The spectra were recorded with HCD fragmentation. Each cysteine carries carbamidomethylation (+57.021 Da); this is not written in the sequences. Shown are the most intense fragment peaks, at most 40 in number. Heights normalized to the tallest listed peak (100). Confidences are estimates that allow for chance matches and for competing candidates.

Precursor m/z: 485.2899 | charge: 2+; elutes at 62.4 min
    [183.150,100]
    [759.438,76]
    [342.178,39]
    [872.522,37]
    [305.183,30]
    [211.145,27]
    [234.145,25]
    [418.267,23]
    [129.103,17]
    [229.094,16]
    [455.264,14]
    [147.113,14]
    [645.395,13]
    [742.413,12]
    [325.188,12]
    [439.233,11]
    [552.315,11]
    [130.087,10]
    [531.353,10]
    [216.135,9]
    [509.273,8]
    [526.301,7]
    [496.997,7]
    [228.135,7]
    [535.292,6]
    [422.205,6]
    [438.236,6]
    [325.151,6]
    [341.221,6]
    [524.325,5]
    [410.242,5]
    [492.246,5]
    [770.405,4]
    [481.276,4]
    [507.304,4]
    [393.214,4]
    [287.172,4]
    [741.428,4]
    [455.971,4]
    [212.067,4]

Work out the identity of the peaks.
147.113 [y1 +K], 234.145 [y2 +S], 305.183 [y3 +A], 418.267 [y4 +L], 531.353 [y5 +L], 645.395 [y6 +N], 759.438 [y7 +N], 872.522 [y8 +L], 211.145 [b2 +PL], 325.188 [b3 +N], 439.233 [b4 +N], 552.315 [b5 +L], 129.103 [y1-H2O], 130.087 [y1-NH3], 216.135 [y2-H2O], 287.172 [y3-H2O], 741.428 [y7-H2O], 742.413 [y7-NH3], 422.205 [b4-NH3], 535.292 [b5-NH3], 183.150 [a2], 228.135 [internal LN], 229.094 [internal NN], 341.221 [internal NLL], 342.178 [internal LNN], 455.264 [internal LNNL]

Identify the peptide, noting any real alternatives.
{"PLNNLLASK": 0.99}

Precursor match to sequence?
The m/z calculates to 485.2900, so the error is -0.2 ppm.

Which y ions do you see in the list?
y1, y2, y3, y4, y5, y6, y7 and y8.

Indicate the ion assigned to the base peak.
The peak at m/z 183.150 belongs to a2, i.e. the first 2 residues (PL), charge 1+, minus CO.